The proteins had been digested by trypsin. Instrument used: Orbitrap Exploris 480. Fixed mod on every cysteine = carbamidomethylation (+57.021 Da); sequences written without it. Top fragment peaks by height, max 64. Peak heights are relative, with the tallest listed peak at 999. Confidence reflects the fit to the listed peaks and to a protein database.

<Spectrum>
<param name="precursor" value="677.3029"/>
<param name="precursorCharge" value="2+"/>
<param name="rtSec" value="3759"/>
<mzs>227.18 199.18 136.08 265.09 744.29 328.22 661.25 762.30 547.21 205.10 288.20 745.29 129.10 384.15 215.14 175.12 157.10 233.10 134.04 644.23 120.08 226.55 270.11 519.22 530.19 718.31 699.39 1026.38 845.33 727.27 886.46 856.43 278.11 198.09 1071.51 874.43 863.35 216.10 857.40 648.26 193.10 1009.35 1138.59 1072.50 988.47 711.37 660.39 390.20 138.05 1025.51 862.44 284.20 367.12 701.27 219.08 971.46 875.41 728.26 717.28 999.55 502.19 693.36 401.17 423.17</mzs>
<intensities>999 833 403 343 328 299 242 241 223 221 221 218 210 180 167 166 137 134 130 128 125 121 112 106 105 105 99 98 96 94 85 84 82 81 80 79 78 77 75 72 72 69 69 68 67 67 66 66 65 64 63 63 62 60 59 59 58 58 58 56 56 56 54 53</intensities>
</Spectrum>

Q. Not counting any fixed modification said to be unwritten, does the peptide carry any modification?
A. Modifications to report: none.

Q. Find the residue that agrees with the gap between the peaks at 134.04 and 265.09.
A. Peak-to-peak difference 131.05; matches methionine (M), residue mass 131.04.

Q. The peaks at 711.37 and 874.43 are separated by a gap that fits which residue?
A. The peaks are 163.06 apart, matching tyrosine (Y) with residue mass 163.06.

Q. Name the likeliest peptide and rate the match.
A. ILTPGDNYNTMD, very strong

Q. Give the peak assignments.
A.
227.18: b2
199.18: a2
136.08: Y immonium
265.09: y2
328.22: b3
661.25: int PGDNYN
547.21: int PGDNY
205.10: int TM-CO
384.15: int PGDN
215.14: int LT
233.10: int TM
134.04: y1
270.11: int PGD
1026.38: y9
856.43: b8-H2O
278.11: int NY
198.09: int NT-H2O
1071.51: b10-H2O
874.43: b8
216.10: int NT
857.40: b8-NH3
1009.35: y9-NH3
1072.50: b10-NH3
988.47: b9
711.37: b7
693.36: b7-H2O

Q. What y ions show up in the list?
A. y1, y2 and y9.